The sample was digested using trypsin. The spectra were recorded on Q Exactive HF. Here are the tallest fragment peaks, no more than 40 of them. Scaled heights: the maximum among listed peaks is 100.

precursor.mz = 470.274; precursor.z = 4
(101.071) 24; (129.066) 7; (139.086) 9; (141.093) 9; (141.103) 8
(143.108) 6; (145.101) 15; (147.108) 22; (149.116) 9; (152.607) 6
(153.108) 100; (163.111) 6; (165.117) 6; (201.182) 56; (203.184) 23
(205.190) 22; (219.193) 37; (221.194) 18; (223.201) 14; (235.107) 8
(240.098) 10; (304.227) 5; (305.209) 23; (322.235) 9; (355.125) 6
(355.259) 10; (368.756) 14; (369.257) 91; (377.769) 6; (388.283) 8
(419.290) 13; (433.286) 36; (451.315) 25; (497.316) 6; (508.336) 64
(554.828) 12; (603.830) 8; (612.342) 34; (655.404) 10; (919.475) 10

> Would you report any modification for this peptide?
Modified: yes (an iTRAQ 8-plex tag on the N-terminus, an iTRAQ 8-plex tag on K1 and an iTRAQ 8-plex tag on K8).

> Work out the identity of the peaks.
y(1) +K[+304.2054] 451.315
y(2) +G 508.336
y(3) +F 655.404
b(1)++ +[+304.2054]-K[+304.2054] 369.257
b(2)++ +Q 433.286
b(3)++ +Q 497.316
b(4)++ +D 554.828
b(5)++ +D 612.342
b(5)-NH3++ 603.830
immonium Q 101.071
cleaved tag 305.209

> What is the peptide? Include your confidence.
[+304.2054]-K[+304.2054]QQDDFGK[+304.2054]
Posterior probability: 0.99
Not ruled out: n/a

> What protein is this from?
Serotransferrin (TF, Q29443, Bos taurus), residues 629 to 636; the same sequence is also encoded elsewhere (other genes: 1).